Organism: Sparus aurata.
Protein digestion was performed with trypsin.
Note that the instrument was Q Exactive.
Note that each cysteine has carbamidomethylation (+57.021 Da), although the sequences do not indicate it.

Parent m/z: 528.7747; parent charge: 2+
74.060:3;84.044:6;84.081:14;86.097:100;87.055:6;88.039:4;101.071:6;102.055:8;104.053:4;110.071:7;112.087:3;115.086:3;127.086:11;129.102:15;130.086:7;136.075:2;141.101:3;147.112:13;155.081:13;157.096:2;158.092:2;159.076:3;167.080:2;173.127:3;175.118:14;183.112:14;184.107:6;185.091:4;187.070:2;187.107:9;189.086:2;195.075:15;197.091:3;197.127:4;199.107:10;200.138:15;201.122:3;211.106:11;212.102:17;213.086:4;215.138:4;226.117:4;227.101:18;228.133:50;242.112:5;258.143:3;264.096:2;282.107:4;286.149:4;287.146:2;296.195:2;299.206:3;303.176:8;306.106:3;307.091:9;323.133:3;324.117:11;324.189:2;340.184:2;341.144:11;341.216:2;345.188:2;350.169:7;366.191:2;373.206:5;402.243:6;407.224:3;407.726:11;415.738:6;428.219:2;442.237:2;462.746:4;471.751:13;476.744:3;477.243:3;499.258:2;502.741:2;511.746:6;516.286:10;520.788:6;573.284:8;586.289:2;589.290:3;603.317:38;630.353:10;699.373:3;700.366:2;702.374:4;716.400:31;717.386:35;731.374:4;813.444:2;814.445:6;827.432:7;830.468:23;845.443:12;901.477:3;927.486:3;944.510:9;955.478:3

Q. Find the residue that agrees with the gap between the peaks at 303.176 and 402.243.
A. That is a gap of 99.067, so it matches valine (V) (residue mass 99.068).

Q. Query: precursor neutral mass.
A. That works out to 1055.535 Da: (m/z − 1.00728) × 2.

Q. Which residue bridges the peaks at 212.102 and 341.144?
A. A difference of 129.042 is observed; it matches glutamate (E), residue mass 129.043.

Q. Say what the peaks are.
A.
84.044	E-H2O immonium
86.097	L/I immonium
87.055	a1
101.071	Q immonium
102.055	E immonium
112.087	R-NH3 immonium
158.092	y1-NH3
175.118	y1
184.107	a2
195.075	b2-NH3
212.102	b2
286.149	y2-NH3
303.176	y2
323.133	b3-H2O
324.117	b3-NH3
340.184	internal PEI
341.144	b3
402.243	y3
462.746	y8-H2O^2
471.751	y8^2
499.258	y4-NH3
516.286	y4
586.289	y5-NH3
603.317	y5
699.373	y6-NH3
716.400	y6
827.432	y7-H2O
845.443	y7

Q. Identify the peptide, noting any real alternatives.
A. NPEISNVQR [very strong]

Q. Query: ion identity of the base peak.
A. The ion at m/z 86.097 is L/I immonium, corresponding to the immonium ion of leucine or isoleucine.

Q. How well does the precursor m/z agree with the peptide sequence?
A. Error in ppm: -1.1 (calculated m/z 528.7753).

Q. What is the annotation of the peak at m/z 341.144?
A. The peak at m/z 341.144 comes from b3, that is, the first 3 residues (NPE), charge 1+.

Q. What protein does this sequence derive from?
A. WASP like actin nucleation promoting factor (WASL, A0A671Z227), residues 162 to 170.